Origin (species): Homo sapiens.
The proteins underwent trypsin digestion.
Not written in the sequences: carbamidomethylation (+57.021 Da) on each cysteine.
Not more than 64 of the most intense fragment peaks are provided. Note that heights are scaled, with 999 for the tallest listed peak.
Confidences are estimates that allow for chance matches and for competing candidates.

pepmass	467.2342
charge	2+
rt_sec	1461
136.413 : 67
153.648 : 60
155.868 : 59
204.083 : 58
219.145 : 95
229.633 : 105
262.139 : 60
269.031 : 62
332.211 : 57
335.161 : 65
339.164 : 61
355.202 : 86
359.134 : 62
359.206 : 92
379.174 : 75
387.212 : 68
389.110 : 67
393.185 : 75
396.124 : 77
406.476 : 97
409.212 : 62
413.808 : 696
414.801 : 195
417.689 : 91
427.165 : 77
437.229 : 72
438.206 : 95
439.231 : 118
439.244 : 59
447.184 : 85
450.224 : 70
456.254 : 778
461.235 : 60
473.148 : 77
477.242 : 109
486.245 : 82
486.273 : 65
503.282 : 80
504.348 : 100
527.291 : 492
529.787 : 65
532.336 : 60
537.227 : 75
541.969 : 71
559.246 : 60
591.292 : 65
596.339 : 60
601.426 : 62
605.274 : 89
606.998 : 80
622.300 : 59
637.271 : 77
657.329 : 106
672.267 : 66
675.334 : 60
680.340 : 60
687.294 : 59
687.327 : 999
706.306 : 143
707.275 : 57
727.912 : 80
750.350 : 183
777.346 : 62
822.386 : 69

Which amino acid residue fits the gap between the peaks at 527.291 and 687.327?
The distance between the peaks is 160.036, which fits the residue mass of cysteine (C) with carbamidomethylation, 160.031.

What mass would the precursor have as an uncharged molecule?
That works out to 932.454 Da: (m/z − 1.00728) × 2.

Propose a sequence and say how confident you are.
* FVCAPPSR - 99%

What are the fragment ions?
- a2, 219.145
- y6-H2O^2+, 335.161
- y3, 359.206
- a3, 379.174
- y4-NH3, 439.231
- y4, 456.254
- y5, 527.291
- y6, 687.327